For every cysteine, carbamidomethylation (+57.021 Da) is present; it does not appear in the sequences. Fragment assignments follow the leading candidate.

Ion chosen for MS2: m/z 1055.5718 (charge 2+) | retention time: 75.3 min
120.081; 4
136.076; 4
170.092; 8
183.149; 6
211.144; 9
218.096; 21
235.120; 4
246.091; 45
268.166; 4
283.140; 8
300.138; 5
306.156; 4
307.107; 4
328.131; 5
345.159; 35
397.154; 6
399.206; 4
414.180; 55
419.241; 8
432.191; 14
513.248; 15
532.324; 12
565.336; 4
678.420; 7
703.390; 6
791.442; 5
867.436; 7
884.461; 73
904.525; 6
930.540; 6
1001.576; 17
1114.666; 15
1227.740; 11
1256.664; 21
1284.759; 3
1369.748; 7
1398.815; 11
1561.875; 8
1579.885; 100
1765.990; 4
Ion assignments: y15 at 1579.885; y8 at 884.461; b4-H2O at 414.180; b2 at 246.091; b3 at 345.159; y12 at 1256.664; a2 at 218.096; b5-H2O at 513.248; b4 at 432.191; int PHAIL at 532.324; int PL at 211.144; y15-H2O at 1561.875; int IPHA at 419.241; y13 at 1369.748; y8-NH3 at 867.436; int PL-CO at 183.149; b3-NH3 at 328.131; y17 at 1765.990; int PH at 235.120; immonium Y at 136.076; int PHA at 306.156
Peptide call: NMVSVPLIGTTIPHAILGNY
How sure: 0.90
Next best: n/a
PTMs: none
Monoisotopic mass: 2109.1292 Da
Precursor error: -0.1 ppm
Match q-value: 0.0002
Specificity: one end was not made by the enzyme

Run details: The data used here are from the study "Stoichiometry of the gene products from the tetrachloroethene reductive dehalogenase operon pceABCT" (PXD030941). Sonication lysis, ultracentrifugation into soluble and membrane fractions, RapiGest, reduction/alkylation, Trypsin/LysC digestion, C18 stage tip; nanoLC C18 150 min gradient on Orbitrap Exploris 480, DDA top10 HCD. The proteins were cleaved with trypsin. Instrument for these spectra: Orbitrap Exploris 480.